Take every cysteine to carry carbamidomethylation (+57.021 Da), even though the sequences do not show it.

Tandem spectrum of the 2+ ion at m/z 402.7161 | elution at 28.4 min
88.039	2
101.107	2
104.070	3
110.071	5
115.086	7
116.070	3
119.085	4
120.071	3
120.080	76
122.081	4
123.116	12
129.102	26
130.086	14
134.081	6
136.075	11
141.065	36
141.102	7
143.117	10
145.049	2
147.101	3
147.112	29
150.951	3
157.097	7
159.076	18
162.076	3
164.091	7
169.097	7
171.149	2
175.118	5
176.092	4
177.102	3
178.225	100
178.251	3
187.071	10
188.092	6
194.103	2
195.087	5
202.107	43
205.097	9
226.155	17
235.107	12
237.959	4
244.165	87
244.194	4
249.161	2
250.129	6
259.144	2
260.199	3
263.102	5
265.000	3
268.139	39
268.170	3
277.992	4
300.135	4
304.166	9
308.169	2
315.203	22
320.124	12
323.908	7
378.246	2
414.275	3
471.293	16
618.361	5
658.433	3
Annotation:
y1 +K: 147.112
y2 +P: 244.165
y3 +A: 315.203
y4 +V: 414.275
y5 +G: 471.293
y6 +F: 618.361
b2 +AD: 187.071
y1-H2O: 129.102
y1-NH3: 130.086
y2-H2O: 226.155
a2: 159.076
int FGV: 304.166
int DFG: 320.124
Imm-D: 88.039
Imm-K: 101.107
Imm-F: 120.080
Potential peptides:
  ADFGVAPK, 99%
PTMs: none
Formula: C37H57N9O11
Termini: one end was not made by the enzyme

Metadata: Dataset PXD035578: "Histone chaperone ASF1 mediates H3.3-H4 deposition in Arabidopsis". The sample was obtained from Arabidopsis thaliana. The sample: strain: Col-0; method: IP-MS, 140 min gradient, Orbitrap. The proteins were cleaved with trypsin. Note that fragmentation was by HCD.